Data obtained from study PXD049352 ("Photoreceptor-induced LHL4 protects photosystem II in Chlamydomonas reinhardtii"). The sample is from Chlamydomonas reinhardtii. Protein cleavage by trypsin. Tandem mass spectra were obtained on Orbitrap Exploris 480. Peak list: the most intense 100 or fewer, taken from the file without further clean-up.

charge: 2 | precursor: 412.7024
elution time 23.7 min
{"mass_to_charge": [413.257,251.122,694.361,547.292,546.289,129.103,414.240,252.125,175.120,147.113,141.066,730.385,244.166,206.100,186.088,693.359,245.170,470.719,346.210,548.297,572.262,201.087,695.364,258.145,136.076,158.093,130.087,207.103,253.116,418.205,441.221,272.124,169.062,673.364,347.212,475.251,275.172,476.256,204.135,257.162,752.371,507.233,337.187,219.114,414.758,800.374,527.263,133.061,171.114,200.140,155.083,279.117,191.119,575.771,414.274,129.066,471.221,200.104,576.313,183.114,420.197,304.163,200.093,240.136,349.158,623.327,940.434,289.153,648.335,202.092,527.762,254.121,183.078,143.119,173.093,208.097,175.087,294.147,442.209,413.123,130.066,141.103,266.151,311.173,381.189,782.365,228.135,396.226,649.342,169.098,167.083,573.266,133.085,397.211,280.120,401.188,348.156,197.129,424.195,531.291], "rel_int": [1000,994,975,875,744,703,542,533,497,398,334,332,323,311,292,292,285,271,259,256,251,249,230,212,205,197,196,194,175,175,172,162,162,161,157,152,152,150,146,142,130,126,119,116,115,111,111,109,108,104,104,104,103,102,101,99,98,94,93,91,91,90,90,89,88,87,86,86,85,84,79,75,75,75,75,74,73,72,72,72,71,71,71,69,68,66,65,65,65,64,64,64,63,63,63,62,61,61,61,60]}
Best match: MFAEAQK, 0.99
Chemical formula: C36H57N9O11S
Monoisotopic mass: 823.3898 Da
Error: +0.5 ppm
Matched intensity: 24%
Backbone bonds with an ion: 6 of 6
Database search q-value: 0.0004
Protein match: Uncharacterized protein (CHLRE_02g144850v5, A0A2K3E3V5)
Taxon: Chlamydomonas reinhardtii
Order not shown by the fragments: none
Fragment annotation: y1 +K (147.113); y2 +Q (275.172); y3 +A (346.210); y4 +E (475.251); y5 +A (546.289); y6 +F (693.359); b2 +MF (279.117); y1-H2O (129.103); y1-NH3 (130.087); y2-H2O (257.162); y2-NH3 (258.145); a2 (251.122); internal-AEA (272.124); internal-FAE (348.156)